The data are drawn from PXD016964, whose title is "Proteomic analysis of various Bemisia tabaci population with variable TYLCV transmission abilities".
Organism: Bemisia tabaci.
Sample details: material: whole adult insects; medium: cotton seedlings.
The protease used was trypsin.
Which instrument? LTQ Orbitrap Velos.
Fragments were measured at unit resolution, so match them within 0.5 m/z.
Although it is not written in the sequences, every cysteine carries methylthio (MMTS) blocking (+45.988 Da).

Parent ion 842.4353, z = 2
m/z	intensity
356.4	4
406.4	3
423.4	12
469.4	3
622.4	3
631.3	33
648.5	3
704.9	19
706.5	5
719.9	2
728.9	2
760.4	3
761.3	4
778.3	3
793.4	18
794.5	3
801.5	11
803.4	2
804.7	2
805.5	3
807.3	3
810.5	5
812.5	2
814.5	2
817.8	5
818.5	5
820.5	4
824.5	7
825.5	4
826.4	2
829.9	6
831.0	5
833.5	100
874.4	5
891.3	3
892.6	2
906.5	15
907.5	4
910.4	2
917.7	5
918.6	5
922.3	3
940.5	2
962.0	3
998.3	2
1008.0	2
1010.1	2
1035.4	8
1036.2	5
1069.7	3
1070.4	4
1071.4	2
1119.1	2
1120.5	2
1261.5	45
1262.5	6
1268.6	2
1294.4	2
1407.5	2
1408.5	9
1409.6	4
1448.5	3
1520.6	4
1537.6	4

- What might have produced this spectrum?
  {"QFFPEEISSM(ox)VLIK": "99%"}

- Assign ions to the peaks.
  833.5: precursor-H2O++
1261.5: y11
631.3: y11++ or b5-H2O
704.9: y12++
793.4: y7
906.5: y8
423.4: b3
1408.5: y12
1035.4: y9
1262.5: y11 iso1
874.4: b7-NH3
706.5: y6
1036.2: y9 iso1
1520.6: b13-NH3
761.3: b6-NH3
1409.6: y12 iso1
907.5: y8 iso1
778.3: b6
794.5: y7 iso1
760.4: b6-H2O
891.3: b7
1407.5: b12-NH3
1294.4: b11-NH3

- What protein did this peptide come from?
  Heat shock 70 kDa protein cognate 4 (hsp70, Q45XA6), residues 113 to 126.

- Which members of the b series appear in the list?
  b3, b6 and b7.